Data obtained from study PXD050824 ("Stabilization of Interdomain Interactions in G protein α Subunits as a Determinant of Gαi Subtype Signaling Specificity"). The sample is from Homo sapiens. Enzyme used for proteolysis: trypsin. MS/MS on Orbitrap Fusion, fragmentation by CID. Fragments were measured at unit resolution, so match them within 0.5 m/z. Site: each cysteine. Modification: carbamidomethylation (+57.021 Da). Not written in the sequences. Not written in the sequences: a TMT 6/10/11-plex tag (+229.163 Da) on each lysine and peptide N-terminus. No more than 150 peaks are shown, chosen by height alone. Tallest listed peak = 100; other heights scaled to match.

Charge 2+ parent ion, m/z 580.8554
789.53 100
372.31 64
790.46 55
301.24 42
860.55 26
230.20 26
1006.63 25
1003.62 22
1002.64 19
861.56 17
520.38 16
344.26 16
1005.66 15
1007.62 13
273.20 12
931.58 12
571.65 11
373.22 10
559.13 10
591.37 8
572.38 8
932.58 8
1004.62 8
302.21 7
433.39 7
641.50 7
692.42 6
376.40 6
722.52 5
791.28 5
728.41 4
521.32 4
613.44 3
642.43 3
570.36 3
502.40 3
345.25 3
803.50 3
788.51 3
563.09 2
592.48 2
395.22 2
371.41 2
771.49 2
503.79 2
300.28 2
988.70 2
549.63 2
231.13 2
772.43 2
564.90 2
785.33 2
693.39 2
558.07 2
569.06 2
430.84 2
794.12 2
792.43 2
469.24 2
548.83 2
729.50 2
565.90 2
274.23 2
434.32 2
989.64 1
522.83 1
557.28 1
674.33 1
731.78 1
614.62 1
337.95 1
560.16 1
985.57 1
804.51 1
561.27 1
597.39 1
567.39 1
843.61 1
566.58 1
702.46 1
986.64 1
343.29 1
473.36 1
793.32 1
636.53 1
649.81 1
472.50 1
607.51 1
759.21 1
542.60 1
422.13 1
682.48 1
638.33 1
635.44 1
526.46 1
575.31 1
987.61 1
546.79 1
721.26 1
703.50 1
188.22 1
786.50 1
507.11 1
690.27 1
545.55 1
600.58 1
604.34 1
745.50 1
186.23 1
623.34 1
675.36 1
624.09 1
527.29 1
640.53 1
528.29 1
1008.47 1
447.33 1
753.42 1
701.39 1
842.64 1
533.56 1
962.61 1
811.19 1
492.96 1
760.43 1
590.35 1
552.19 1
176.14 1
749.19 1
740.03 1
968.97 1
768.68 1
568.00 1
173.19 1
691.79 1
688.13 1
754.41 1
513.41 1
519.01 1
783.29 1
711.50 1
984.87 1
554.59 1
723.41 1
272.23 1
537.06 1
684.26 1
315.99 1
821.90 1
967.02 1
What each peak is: 376.40 y_1 +K | 433.39 y_2 +G | 520.38 y_3 +S | 591.37 y_4 +A | 692.42 y_5 +T | 789.53 y_6 +P | 860.55 y_7 +A | 301.24 b_1 +A | 372.31 b_2 +A | 570.36 b_4 +PT | 641.50 b_5 +A | 728.41 b_6 +S | 502.40 y_3-H2O | 771.49 y_6-H2O | 273.20 a_1 | 344.26 a_2 | 613.44 a_5 | 571.65 prec-H2O²⁺ | 373.22 b_2 M+1 | 434.32 y_2 M+1 | 521.32 y_3 M+1 | 592.48 y_4 M+1 | 642.43 b_5 M+1 | 693.39 y_5 M+1 | 729.50 b_6 M+1 | 790.46 y_6 M+1 | 861.56 y_7 M+1
Peptide: AAPTASGK
P(correct): 0.99
Precursor mass error: -0.4 ppm
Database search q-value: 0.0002
Protein: G protein-regulated inducer of neurite outgrowth 1 (GPRIN1, Q7Z2K8)
Protein positions: 535-542
Taxon: Homo sapiens
Neutral mass: 1159.696 Da
Order taken from the database: none